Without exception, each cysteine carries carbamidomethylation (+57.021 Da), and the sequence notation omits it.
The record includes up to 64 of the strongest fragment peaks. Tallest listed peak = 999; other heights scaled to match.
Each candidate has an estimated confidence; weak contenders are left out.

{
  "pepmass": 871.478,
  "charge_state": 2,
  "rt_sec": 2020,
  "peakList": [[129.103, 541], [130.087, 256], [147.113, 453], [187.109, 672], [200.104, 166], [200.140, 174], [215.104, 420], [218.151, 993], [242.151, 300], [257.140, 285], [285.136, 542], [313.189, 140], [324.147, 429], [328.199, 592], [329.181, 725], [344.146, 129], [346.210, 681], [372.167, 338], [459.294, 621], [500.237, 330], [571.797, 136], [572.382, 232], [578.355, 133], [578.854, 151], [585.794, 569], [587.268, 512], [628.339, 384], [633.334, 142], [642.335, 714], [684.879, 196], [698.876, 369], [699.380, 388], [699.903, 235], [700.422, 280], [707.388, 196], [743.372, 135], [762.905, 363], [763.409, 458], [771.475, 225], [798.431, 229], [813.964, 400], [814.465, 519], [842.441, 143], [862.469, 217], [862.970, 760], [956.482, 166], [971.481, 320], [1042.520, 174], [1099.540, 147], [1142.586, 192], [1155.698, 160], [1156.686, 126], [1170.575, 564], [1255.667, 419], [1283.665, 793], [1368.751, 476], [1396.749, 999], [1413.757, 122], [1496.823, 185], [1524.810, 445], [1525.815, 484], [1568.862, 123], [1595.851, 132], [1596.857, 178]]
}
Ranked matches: {"DVEKN[+0.9840]RVEAGALLQAK": "near certain, 98%"}
Chemical formula: C74H128N22O26
Share of listed intensity explained: 82%
Backbone bonds with an ion: 14 of 15
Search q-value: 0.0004
Measured neutral mass: 1740.941 Da
Residues whose order the peaks leave open: K4-N5
Annotated peaks:
m/z 129.103: y1-H2O
m/z 130.087: y1-NH3
m/z 147.113: y1
m/z 187.109: a2
m/z 200.104: int. QA
m/z 200.140: y2-H2O
m/z 215.104: b2
m/z 218.151: y2
m/z 242.151: int. LQ
m/z 313.189: int. LQA
m/z 328.199: y3-H2O
m/z 329.181: y3-NH3
m/z 344.146: b3
m/z 346.210: y3
m/z 459.294: y4
m/z 572.382: y5
m/z 585.794: b11++
m/z 587.268: b5
m/z 633.334: b12-H2O++
m/z 642.335: b12++
m/z 698.876: b13++
m/z 699.380: b13++ 13C
m/z 699.903: y13++
m/z 743.372: b6
m/z 762.905: b14++
m/z 763.409: b14++ 13C
m/z 771.475: y8
m/z 798.431: b15++
m/z 813.964: y15++
m/z 814.465: y15++ 13C
m/z 842.441: b7
m/z 862.469: p-H2O++
m/z 862.970: p-NH3++
m/z 971.481: b8
m/z 1042.520: b9
m/z 1099.540: b10
m/z 1142.586: a11
m/z 1155.698: y11
m/z 1170.575: b11
m/z 1255.667: a12
m/z 1283.665: b12
m/z 1368.751: a13
m/z 1396.749: b13
m/z 1524.810: b14
m/z 1525.815: b14 13C
m/z 1595.851: b15
m/z 1596.857: b15 13C

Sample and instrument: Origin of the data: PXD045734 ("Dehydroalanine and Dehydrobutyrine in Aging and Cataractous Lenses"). The material is from Homo sapiens. Sample details: material: lens fiber cells; extract: urea-insoluble fraction; lens region: outer nucleus. The peptides result from digestion with trypsin. Measured on Q Exactive (HCD).